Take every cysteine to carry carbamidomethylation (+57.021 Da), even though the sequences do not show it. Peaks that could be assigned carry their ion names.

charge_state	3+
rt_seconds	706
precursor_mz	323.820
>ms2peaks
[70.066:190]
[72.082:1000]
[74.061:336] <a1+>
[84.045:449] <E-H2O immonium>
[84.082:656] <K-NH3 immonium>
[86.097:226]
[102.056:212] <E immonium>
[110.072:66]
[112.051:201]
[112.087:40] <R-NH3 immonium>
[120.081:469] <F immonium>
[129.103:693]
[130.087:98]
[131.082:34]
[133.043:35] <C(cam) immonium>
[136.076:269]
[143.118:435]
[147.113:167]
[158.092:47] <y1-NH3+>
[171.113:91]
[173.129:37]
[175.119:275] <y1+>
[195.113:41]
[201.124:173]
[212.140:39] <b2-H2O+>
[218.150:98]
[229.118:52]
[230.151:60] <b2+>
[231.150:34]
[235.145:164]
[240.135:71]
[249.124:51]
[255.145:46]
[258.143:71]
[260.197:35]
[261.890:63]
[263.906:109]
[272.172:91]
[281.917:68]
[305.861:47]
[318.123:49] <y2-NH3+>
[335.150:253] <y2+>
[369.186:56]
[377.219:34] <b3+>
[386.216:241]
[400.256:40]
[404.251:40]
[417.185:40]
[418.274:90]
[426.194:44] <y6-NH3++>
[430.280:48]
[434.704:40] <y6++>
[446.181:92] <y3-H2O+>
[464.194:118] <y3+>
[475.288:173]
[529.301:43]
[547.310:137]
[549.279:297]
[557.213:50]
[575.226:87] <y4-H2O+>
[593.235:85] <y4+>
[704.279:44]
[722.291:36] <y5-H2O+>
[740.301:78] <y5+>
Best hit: TKFEECR 99%
Chemical formula: C40H64N12O14S | Share of listed intensity explained: 37% | Bond coverage: 6 of 6 | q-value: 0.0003 | From protein: Ran-specific GTPase-activating protein (RANBP1, P43487) | Position in protein: 153-159 | Residues the ladder does not order: none

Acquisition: The sample originates from Homo sapiens. Sample conditions: treatment: vehicle (DMSO); time: 7 h; method: label-free. Enzymatic digestion was performed using trypsin. The data were collected using HCD fragmentation.